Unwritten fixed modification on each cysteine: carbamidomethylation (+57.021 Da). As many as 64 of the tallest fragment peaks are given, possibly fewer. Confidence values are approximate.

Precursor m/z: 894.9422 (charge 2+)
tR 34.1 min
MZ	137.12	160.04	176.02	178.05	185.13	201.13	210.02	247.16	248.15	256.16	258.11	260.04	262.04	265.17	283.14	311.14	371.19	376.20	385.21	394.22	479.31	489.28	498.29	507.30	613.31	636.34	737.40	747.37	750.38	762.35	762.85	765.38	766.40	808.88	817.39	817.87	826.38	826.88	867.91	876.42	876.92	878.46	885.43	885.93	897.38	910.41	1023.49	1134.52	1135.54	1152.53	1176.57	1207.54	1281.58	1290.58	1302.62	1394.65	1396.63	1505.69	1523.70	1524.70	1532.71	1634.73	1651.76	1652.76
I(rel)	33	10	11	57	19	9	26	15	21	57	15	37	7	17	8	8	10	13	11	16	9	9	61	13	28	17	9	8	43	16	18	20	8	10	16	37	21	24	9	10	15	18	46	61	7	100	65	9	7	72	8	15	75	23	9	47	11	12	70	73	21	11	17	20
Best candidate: K(+8.01)QELEEILHEM(+15.99)EAR(+10.01) - very likely, 85%
Precursor error: -8.1 ppm
Share of listed intensity explained: 33%
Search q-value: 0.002
Protein's organism: Homo sapiens
Precursor neutral mass: 1787.870 Da
Order not fixed by the main ion series: L8-M11
Peak annotations:
mz,ion
185.13,y1
247.16,b2-H2O
248.15,b2-NH3
256.16,y2
265.17,b2
371.19,int(QEL)
376.20,b3-H2O
385.21,y3
394.22,b3
479.31,a4
489.28,b4-H2O
507.30,b4
636.34,b5
747.37,b6-H2O
762.85,y12^2
765.38,b6
817.87,y13-H2O^2
826.88,y13^2
878.46,b7
885.93,precursor-H2O^2
1135.54,y9-H2O
1524.70,y12
1634.73,y13-H2O
1652.76,y13

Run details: Derived from Homo sapiens. The study asks how the stress granule nucleator G3BP1 partitions mRNAs and proteins under arsenite-induced oxidative stress in prostate cancer PC-3 cells. For proteomics, APEX proximity labelling compared heavy SILAC cells expressing APEX-G3BP1 with light SILAC cells expressing empty APEX vector, with or without arsenite. Biotinylated proteins were pulled down with streptavidin and the light and heavy samples were mixed per run. Conditions of this sample: strain: PC-3; material: cells; extract: streptavidin pull-down of APEX-biotinylated proteins; silac mix: light empty-vector APEX control and heavy APEX-G3BP1. The proteins underwent trypsin digestion. Acquisition: HCD on Orbitrap Fusion Lumos.